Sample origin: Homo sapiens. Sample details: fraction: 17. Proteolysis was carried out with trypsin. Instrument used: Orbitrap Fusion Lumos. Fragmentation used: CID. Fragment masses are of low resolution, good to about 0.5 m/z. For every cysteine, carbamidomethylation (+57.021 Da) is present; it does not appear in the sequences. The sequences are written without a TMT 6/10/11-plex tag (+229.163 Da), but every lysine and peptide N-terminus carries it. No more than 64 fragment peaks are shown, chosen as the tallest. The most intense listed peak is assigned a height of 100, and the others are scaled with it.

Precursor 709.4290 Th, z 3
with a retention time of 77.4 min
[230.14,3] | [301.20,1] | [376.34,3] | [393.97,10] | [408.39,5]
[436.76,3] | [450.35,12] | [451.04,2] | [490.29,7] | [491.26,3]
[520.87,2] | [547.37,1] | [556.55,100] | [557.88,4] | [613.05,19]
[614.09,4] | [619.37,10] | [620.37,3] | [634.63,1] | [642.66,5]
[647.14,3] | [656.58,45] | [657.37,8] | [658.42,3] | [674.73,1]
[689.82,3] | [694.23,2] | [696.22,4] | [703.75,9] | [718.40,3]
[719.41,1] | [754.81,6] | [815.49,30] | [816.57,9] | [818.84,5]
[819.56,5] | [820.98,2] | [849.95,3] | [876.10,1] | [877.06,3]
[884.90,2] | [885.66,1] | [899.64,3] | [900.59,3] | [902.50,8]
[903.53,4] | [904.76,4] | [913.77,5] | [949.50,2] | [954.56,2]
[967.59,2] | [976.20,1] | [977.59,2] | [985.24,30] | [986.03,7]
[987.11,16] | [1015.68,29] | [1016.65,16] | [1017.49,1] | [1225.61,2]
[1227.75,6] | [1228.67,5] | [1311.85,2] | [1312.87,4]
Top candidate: AQKLPDLSPVENK
P(correct): 0.99
Alternatives: none
Calculated mass: 2125.2715 Da
Mass error: -3.0 ppm
Explained intensity: 69%
Bond coverage: 10 of 12
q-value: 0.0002
Taxon: Homo sapiens
Neutral mass: 2125.265 Da
Fragment annotation: b1 = 301.20; y1 = 376.34; b3 2+ = 393.97; y5 2+ = 408.39; b4 2+ = 450.35; y2 = 490.29; y2 isotope = 491.26; b6 2+ = 556.55; b7 2+ = 613.05; y3 = 619.37; y3 isotope = 620.37; b8 2+ = 656.58; precursor-H2O 3+ = 703.75; y4 = 718.40; y4 isotope = 719.41; y5 = 815.49; y5 isotope = 816.57; b4 = 899.64; y6 = 902.50; y6 isotope = 903.53; y12 2+ = 913.77; y7 = 1015.68; y7 isotope = 1016.65; y9 = 1227.75; y9 isotope = 1228.67; b8 = 1311.85